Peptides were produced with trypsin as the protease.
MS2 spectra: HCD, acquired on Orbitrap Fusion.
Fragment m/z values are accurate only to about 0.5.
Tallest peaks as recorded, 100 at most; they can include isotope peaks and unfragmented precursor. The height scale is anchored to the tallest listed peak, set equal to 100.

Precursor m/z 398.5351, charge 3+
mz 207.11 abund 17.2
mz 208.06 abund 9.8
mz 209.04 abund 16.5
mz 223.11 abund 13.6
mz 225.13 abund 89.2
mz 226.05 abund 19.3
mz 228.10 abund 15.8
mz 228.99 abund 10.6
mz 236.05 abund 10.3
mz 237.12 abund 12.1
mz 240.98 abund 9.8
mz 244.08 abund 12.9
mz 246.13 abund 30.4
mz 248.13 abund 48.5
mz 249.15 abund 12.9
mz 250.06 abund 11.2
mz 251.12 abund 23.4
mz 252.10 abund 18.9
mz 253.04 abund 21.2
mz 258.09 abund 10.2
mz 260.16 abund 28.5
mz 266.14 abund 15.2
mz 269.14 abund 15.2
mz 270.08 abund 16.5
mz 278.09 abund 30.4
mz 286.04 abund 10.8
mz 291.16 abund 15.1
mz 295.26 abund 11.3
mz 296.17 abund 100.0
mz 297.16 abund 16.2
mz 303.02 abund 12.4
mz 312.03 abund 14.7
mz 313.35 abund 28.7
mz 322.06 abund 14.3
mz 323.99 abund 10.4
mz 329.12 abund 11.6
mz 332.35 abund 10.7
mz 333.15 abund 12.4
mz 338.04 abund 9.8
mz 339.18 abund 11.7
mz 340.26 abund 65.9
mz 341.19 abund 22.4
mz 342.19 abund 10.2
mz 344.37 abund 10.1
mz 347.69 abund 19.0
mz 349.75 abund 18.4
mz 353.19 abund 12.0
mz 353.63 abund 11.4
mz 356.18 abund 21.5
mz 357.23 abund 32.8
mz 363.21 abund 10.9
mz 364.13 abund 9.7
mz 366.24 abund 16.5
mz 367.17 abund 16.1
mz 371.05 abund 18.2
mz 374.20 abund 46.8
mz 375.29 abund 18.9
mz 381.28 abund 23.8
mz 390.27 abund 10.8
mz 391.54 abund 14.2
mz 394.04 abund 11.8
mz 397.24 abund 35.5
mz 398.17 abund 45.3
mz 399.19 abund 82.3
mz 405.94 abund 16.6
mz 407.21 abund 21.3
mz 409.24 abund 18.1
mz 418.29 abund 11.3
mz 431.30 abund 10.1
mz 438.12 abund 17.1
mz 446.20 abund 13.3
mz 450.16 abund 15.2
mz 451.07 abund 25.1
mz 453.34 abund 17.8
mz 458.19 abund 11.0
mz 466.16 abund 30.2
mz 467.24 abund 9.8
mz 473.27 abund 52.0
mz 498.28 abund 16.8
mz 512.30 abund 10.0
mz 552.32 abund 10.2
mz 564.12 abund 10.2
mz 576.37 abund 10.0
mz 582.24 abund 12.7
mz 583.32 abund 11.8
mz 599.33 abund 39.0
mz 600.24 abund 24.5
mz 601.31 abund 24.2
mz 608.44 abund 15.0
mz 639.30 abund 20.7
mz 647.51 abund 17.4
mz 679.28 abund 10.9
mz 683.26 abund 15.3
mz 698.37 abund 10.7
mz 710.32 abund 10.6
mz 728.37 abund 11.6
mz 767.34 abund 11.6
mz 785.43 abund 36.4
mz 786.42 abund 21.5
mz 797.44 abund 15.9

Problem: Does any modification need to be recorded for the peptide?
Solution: No reportable modification.

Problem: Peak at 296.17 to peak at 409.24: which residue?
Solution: Taking the difference yields 113.07, in agreement with leucine or isoleucine (L/I), residue mass 113.08.

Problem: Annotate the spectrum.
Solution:
mz,ion
260.16,y2
512.30,y4
599.33,y5
728.37,y6
785.43,y7
225.13,b2
296.17,b3
409.24,b4
466.16,b5
797.44,b8
207.11,b2-H2O
278.09,b3-H2O
467.24,b5 M+1
786.42,y7 M+1

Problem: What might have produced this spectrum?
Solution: HSAIGESDHLK (confidence 99%)

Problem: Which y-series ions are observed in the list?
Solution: y2, y4, y5, y6 and y7.